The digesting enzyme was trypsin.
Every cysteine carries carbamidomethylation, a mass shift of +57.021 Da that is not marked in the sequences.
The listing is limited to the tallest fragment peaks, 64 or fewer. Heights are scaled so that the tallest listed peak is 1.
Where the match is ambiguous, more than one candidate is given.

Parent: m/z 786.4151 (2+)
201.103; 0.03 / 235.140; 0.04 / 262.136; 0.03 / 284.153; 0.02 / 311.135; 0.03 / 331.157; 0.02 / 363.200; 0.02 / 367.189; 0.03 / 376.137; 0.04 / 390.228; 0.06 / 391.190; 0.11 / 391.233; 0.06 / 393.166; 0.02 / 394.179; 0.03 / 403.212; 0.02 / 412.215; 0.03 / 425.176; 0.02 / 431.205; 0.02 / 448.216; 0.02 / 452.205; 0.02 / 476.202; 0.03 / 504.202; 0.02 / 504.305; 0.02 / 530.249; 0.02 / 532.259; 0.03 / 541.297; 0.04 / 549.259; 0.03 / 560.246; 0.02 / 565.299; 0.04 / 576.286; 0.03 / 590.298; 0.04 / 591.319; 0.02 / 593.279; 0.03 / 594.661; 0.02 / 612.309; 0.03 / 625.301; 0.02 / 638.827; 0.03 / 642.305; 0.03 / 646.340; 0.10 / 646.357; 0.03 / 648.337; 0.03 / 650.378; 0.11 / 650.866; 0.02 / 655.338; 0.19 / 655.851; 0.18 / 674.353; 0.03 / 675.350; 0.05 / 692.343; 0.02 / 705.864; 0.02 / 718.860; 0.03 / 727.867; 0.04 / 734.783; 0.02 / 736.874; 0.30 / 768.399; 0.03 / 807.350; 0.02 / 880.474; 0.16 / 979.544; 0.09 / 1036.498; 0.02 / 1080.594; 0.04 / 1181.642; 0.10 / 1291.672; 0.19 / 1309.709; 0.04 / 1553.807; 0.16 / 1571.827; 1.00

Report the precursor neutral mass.
The neutral mass is 1570.816 Da, from (m/z − 1.00728) × 2.

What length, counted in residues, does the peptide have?
13 residues in total.

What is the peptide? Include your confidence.
* VYQTTVTEFIKDK | confident

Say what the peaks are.
262.14 is y2, 390.23 is y3, 650.38 is y5, 880.47 is y7, 979.54 is y8, 1080.59 is y9, 1181.64 is y10, 591.32 is y10²⁺, 1309.71 is y11, 655.34 is y11²⁺, 736.87 is y12²⁺, 391.19 is b3, 593.28 is b5, 692.34 is b6, 655.85 is b11²⁺, 1291.67 is y11-H2O, 646.36 is y11-H2O²⁺, 727.87 is y12-H2O²⁺, 674.35 is b6-H2O, 235.14 is a2, 363.20 is a3, 1571.83 is prec, 331.16 is internal-QTT

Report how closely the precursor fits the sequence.
The theoretical m/z is 786.4194, which gives an error of -5.5 ppm.

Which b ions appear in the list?
b3, b5, b6 and b11.

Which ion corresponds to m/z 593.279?
Identity of m/z 593.279: b5 - the first 5 residues (VYQTT), charge 1+.